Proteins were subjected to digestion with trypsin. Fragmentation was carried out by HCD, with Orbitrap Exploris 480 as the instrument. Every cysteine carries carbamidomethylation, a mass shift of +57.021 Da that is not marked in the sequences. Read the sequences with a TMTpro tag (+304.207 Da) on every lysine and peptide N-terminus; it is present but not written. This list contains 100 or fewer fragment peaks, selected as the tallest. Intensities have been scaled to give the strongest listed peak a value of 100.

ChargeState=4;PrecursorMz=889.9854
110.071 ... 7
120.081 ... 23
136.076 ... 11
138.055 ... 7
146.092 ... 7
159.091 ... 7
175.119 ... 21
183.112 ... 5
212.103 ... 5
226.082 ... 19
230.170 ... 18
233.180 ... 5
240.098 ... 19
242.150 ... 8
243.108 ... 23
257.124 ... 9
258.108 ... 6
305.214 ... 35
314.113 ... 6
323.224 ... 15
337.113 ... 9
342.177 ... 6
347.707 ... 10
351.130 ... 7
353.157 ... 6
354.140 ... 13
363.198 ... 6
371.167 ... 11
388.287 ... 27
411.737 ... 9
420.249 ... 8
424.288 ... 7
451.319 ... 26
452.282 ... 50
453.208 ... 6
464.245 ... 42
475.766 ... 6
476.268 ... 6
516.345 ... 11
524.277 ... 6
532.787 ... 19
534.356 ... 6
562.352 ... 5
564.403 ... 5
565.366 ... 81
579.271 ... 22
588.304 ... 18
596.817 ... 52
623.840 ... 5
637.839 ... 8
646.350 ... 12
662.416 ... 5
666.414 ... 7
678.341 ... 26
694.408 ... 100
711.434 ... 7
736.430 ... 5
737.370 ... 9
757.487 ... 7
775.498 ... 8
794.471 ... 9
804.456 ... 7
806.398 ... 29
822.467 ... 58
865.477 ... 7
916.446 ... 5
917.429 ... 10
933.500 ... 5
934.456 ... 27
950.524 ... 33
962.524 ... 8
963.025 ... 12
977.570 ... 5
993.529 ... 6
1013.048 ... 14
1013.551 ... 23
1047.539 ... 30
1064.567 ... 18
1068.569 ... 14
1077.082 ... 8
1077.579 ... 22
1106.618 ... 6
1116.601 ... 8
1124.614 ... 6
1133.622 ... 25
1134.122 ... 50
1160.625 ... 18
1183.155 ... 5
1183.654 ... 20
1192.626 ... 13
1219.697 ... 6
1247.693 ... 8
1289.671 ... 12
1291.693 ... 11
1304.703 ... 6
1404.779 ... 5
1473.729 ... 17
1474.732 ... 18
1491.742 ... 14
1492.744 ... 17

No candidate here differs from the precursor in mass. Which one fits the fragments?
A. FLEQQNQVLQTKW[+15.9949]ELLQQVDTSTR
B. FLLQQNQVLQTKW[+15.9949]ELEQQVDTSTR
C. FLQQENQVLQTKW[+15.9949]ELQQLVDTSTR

FLEQQNQVLQTKW[+15.9949]ELLQQVDTSTR, labeled A.

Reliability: 90%
Explained peaks:
immonium F	120.081
immonium W	159.091
y1+	175.119
internal EQ-H2O	240.098
internal LQ	242.150
internal QN	243.108
internal QQ	257.124
internal EQ	258.108
cleaved tag	305.214
internal NQV	342.177
y3+	363.198
internal QQN	371.167
a1+	424.288
b1+	452.282
y4+	464.245
internal TK-H2O	516.345
y9++	524.277
internal TK	534.356
b2+	565.366
y5+	579.271
internal QTK	662.416
a3+	666.414
y6+	678.341
b3+	694.408
internal TKW[+15.9949]	736.430
y12-H2O++	737.370
internal LQTK	775.498
a4+	794.471
b4-H2O+	804.456
y7+	806.398
b4+	822.467
internal TKW[+15.9949]E	865.477
y8-H2O+	916.446
y8-NH3+	917.429
b5-NH3+	933.500
y8+	934.456
b5+	950.524
y13++	962.524
y13++ isotope	963.025
y14++	1013.048
y14++ isotope	1013.551
y9+	1047.539
b6+	1064.567
y15-NH3++	1068.569
y15++	1077.082
y16-H2O++	1124.614
y16++	1133.622
y16++ isotope	1134.122
y10+	1160.625
y17++	1183.155
b7+	1192.626
y11+	1289.671
b8+	1291.693
b9+	1404.779
y12-H2O+	1473.729
y12-H2O+ isotope	1474.732
y12+	1491.742
y12+ isotope	1492.744